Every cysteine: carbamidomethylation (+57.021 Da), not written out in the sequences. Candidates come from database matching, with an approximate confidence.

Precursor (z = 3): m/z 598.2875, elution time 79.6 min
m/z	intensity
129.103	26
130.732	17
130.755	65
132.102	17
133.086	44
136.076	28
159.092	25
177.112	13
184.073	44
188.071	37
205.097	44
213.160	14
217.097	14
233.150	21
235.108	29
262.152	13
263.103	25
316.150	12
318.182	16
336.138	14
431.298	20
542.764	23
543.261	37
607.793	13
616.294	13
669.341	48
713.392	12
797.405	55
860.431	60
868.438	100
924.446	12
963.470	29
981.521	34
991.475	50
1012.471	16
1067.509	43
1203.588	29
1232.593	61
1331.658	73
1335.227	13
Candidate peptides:
1) FDSFSDLLAQAQAHSR: 90%
Modifications: none; Elemental formula: C78H117N23O26; Error: -7.4 ppm; Matched intensity: 25%; Bonds covered: 6 of 15; Source protein: Proline-rich protein 12 (PRR12, Q9ULL5); Residues: 2019-2034; Taxon: Homo sapiens; Measured neutral mass: 1791.841 Da; Order taken from the database: F1-D2, S3-L7, A11-H14, S15-R16
Identified fragments:
262.15 y2
669.34 y6
797.41 y7
868.44 y8
981.52 y9
263.10 b2
235.11 a2
316.15 int. SDL

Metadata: Species of origin: Homo sapiens. The study profiles MHC class I-presented peptides of human induced pluripotent stem cells to find pluripotency-associated peptides that could serve as shared tumor-specific antigens. Three iPSC lines were analysed either untreated or after interferon gamma treatment to raise MHC-I levels, each in two technical injections. Protease: none. The measurements were made on Q Exactive HF.